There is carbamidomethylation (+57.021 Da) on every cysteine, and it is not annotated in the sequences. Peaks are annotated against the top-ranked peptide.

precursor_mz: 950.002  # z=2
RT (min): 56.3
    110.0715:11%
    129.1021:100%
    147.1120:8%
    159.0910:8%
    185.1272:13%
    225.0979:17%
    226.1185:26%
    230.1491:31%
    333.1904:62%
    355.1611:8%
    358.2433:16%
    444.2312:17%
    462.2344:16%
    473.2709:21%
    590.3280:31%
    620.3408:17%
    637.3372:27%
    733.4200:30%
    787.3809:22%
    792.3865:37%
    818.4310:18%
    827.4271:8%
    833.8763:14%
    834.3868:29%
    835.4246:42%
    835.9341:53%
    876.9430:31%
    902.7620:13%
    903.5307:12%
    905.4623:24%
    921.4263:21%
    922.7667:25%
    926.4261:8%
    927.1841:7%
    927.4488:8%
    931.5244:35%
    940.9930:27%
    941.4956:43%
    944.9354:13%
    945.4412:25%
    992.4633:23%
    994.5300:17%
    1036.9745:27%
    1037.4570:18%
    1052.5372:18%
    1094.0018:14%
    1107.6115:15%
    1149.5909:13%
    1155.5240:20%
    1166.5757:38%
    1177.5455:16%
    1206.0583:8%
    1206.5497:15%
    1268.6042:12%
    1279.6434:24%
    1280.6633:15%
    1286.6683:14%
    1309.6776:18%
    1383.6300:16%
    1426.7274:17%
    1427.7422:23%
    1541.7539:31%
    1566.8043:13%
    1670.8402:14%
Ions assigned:
129.1021,y1-H2O
333.1904,y2
941.4956,precursor-NH3++
835.4246,y13++
1166.5757,y9
792.3865,y6
876.9430,b14++
230.1491,b2
590.3280,y4
1541.7539,y12
733.4200,b6
940.9930,precursor-H2O++
905.4623,y7
1427.7422,y11 isotope
473.2709,b4
1052.5372,y8
1309.6776,b11
620.3408,b5
1426.7274,y11
444.2312,y7-H2O++
994.5300,b8
462.2344,y3
358.2433,b3
1107.6115,b9
1566.8043,b13
147.1120,y1
159.0910,immonium W
Candidate: TKKDFINFISDKEWK
Conf.: 99%
Other candidates: nothing close
Protein match: Thioredoxin-related transmembrane protein 1 (TMX1, Q9H3N1)
Residues: 119-133
Taxon: Homo sapiens
Neutral mass: 1897.989 Da
Residues the ladder does not order: T1-K2, S10-D11

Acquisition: Organism of origin: Homo sapiens. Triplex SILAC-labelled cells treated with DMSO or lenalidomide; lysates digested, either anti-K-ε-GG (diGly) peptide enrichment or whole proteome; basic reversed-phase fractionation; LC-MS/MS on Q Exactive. Sample conditions: extract: whole proteome; method: triplex SILAC (light/medium/heavy), basic reversed-phase fractionation, Q Exactive; silac mix: light lenalidomide 1 uM, medium lenalidomide 10 uM, heavy DMSO; fraction: 16. Protease for the digest: trypsin. Fragmentation method: HCD.